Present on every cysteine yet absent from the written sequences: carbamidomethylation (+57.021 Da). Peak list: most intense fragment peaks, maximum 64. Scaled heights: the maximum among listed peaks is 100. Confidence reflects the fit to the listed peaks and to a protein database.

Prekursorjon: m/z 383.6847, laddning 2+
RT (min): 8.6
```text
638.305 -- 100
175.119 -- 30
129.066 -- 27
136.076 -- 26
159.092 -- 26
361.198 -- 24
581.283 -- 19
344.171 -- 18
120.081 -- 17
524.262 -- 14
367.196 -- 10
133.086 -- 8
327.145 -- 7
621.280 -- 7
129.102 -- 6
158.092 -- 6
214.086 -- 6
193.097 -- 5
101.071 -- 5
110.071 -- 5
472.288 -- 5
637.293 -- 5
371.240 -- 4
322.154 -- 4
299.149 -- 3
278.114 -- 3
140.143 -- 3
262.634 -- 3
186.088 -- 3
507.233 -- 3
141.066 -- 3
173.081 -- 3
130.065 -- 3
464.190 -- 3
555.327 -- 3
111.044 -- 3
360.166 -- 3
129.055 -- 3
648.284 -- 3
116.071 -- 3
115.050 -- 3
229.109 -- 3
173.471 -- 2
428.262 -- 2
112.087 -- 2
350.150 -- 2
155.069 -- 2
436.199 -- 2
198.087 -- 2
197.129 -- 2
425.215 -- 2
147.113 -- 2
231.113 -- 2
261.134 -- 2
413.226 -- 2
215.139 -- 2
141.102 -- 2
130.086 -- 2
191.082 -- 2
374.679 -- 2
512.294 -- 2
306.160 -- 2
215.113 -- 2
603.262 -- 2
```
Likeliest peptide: GAGGYWR (98%)
Modifications: none
Explained intensity: 68%
Cleavages seen: 5 of 6
Protein: NAD-dependent protein deacylase sirtuin-5, mitochondrial (Sirt5, Q8K2C6)
Location: 72-78
Residues the ladder does not order: G1-A2
Assigned peaks: y1 175.119, y2 361.198, y3 524.262, y4 581.283, y5 638.305, b2 129.066, b3 186.088, y2-17 344.171, y3-17 507.233, y5-17 621.280, a2 101.071, a3 158.092, p-18^2+ 374.679, int(GG) 115.050, int(GGY) 278.114, int(YW-28) 322.154, int(YW) 350.150, int(GGYW) 464.190, imm(R-17) 112.087, imm(Y) 136.076, imm(W) 159.092

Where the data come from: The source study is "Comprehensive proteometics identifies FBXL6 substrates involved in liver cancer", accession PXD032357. Source species: Mus musculus. Proteolysis: trypsin. Run on Orbitrap Fusion, fragmented with HCD.